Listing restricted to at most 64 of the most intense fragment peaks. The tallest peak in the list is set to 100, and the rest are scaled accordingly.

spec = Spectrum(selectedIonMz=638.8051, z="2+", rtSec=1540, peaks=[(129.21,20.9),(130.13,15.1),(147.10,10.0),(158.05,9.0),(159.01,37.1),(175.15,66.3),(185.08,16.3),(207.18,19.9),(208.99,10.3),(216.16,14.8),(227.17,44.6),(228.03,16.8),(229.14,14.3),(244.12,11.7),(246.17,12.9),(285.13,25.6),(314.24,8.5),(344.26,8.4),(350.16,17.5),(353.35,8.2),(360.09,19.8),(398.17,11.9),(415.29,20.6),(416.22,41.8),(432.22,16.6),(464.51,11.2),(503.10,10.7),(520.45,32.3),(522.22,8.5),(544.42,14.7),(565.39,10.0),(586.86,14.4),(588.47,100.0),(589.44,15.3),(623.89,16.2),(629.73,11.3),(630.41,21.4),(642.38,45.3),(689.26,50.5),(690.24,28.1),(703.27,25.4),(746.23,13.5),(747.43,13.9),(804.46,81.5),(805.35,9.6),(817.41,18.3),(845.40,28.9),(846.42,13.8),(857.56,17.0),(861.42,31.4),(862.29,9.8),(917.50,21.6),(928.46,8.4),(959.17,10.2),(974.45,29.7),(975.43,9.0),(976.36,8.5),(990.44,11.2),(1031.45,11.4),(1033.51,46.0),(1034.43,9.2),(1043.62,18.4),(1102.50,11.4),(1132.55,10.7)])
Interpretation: SRGDSADGVWAR (prob. 0.99)
Mods: none; Precursor mass error: +0.0 ppm; Intensity explained: 51%; Cleavages seen: 9 of 11; Taxon: Mycolicibacterium smegmatis; Stretches of unproven order: S1-R2, G3-D4
Fragment annotation:
  175.15 y_1
  246.17 y_2
  432.22 y_3
  588.47 y_5
  703.27 y_6
  861.42 y_8
  1033.51 y_10
  244.12 b_2
  416.22 b_4
  503.10 b_5
  689.26 b_7
  746.23 b_8
  845.40 b_9
  1031.45 b_10
  1102.50 b_11
  227.17 b_2-NH3
  398.17 b_4-H2O
  216.16 a_2
  817.41 a_9
  629.73 p-H2O^2
  159.01 W immonium
  589.44 y_5 iso1
  690.24 b_7 iso1
  846.42 b_9 iso1
  862.29 y_8 iso1
  1034.43 y_10 iso1

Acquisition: Sample organism: Mycolicibacterium smegmatis. Conditions of this sample: material: whole cells; medium: Middlebrook 7H9; time: mid-exponential phase (OD600 0.8); genotype: nagA deletion mutant. Enzyme: trypsin. Spectrometer: Orbitrap Fusion. Low-resolution MS/MS; allow 0.5 m/z on fragment masses.